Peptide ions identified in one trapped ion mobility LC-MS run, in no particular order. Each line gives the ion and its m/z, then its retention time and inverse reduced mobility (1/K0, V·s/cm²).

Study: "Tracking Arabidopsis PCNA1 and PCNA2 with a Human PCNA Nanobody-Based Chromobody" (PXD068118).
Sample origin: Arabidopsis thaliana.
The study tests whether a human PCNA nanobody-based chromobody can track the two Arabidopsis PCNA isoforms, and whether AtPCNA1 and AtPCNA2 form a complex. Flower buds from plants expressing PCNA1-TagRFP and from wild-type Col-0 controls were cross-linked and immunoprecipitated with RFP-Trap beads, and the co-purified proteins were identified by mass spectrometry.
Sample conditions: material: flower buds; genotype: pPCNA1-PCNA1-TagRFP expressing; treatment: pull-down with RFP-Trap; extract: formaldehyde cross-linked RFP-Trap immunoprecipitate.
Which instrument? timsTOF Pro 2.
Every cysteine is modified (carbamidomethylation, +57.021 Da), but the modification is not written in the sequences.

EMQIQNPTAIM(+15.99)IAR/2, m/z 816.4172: 45.7 min, 1/K0 1.068
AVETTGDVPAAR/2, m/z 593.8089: 14.6 min, 1/K0 0.886
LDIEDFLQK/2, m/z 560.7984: 65.3 min, 1/K0 0.880
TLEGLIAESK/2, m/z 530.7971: 38.4 min, 1/K0 0.846
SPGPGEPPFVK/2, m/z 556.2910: 29.2 min, 1/K0 0.853
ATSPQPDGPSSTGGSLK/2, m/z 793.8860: 13.9 min, 1/K0 1.016
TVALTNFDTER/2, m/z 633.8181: 34.8 min, 1/K0 0.931
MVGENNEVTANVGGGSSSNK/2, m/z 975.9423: 18.1 min, 1/K0 1.151
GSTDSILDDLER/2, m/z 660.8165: 52.0 min, 1/K0 0.952
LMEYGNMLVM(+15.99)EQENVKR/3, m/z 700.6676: 43.6 min, 1/K0 0.918
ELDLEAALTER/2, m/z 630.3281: 56.4 min, 1/K0 0.933
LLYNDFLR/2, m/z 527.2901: 55.6 min, 1/K0 0.889
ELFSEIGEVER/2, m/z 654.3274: 49.3 min, 1/K0 0.932
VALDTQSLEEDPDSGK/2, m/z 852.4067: 30.1 min, 1/K0 1.078
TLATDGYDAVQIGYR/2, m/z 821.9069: 43.8 min, 1/K0 1.053
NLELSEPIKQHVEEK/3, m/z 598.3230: 26.8 min, 1/K0 0.881
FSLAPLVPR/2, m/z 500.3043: 61.7 min, 1/K0 0.847
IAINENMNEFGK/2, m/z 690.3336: 37.3 min, 1/K0 0.965
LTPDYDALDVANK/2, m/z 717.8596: 39.6 min, 1/K0 0.997
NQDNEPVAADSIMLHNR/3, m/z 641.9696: 32.1 min, 1/K0 0.953
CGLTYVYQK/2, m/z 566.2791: 25.3 min, 1/K0 0.890
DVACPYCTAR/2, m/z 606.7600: 15.6 min, 1/K0 0.878
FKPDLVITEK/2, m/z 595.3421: 35.5 min, 1/K0 0.931
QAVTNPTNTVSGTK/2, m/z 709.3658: 14.3 min, 1/K0 0.969
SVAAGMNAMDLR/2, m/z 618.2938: 35.2 min, 1/K0 0.920
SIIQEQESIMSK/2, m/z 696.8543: 35.4 min, 1/K0 0.986
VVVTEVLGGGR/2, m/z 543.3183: 38.2 min, 1/K0 0.854
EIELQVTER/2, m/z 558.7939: 30.3 min, 1/K0 0.871
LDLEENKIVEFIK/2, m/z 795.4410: 62.8 min, 1/K0 1.124
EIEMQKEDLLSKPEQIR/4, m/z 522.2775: 36.1 min, 1/K0 0.871
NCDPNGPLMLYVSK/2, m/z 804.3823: 51.2 min, 1/K0 1.035
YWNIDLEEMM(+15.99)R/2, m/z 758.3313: 59.3 min, 1/K0 1.011
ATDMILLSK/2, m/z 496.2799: 40.8 min, 1/K0 0.830
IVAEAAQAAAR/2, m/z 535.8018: 14.8 min, 1/K0 0.834
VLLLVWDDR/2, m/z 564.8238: 67.8 min, 1/K0 0.908
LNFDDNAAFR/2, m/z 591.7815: 37.9 min, 1/K0 0.891
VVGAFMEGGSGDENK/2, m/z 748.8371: 25.9 min, 1/K0 0.994
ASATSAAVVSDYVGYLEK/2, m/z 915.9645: 60.6 min, 1/K0 1.142
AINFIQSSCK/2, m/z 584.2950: 30.5 min, 1/K0 0.894
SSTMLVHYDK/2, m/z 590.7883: 18.5 min, 1/K0 0.924
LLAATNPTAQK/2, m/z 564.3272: 18.0 min, 1/K0 0.894
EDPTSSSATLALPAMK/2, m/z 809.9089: 47.0 min, 1/K0 1.032
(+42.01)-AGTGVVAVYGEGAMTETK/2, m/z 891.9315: 50.4 min, 1/K0 1.192
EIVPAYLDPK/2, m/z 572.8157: 44.1 min, 1/K0 0.906
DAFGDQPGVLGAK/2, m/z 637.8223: 33.7 min, 1/K0 0.951
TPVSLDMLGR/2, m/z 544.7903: 47.7 min, 1/K0 0.856
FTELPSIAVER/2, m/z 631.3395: 48.9 min, 1/K0 0.943
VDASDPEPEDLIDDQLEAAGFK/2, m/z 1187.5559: 70.7 min, 1/K0 1.222
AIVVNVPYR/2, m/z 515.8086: 38.7 min, 1/K0 0.846
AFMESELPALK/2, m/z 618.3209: 53.4 min, 1/K0 0.920
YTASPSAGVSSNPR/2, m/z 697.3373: 13.5 min, 1/K0 0.972
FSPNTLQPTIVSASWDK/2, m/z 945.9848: 60.3 min, 1/K0 1.141
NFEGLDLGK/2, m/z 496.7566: 39.8 min, 1/K0 0.831
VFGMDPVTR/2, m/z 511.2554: 35.7 min, 1/K0 0.845
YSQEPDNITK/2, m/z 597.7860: 13.6 min, 1/K0 0.902
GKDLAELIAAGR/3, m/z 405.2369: 41.4 min, 1/K0 0.760
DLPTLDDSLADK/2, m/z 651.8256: 44.6 min, 1/K0 0.948
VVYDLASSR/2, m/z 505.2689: 22.4 min, 1/K0 0.850
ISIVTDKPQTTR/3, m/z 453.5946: 18.3 min, 1/K0 0.796
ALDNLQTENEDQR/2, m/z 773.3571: 17.0 min, 1/K0 1.010